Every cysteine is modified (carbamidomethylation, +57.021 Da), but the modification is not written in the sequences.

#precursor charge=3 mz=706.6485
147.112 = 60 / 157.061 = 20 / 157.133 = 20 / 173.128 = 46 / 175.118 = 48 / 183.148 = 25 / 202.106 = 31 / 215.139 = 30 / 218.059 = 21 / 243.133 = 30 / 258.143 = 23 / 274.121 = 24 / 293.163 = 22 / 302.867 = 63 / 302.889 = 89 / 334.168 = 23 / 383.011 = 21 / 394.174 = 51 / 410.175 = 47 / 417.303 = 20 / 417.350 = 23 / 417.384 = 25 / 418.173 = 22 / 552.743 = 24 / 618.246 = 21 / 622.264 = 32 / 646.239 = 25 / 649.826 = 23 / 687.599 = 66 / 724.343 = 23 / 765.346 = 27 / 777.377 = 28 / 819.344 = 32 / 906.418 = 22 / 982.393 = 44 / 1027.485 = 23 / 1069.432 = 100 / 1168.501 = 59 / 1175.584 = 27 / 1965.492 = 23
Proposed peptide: LCGSGFQSIVSGCQ(+0.98)EICSK
Probability correct: 95%
Not ruled out: none
Calculated mass: 2116.9228 Da | Error: +0.4 ppm | Intensity explained: 33% | Backbone bonds with an ion: 9 of 18 | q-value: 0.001 | Protein match: 3-ketoacyl-CoA thiolase, mitochondrial (Acaa2, Q8BWT1) | Species: Mus musculus
Peak identities: 147.112 is y(1); 274.121 is b(2); 394.174 is y(3); 418.173 is b(4); 622.264 is b(6); 765.346 is y(6); 819.344 is b(8)-H2O; 982.393 is y(8); 1069.432 is y(9); 1168.501 is y(10)

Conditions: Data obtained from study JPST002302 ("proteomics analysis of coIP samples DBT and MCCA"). The sample under study is from Mus musculus. Experimental condition: genotype: wild type; treatment: anti-MCCA antibody pull-down. Digest: trypsin. Mass spectrometer Q Exactive, fragmentation HCD.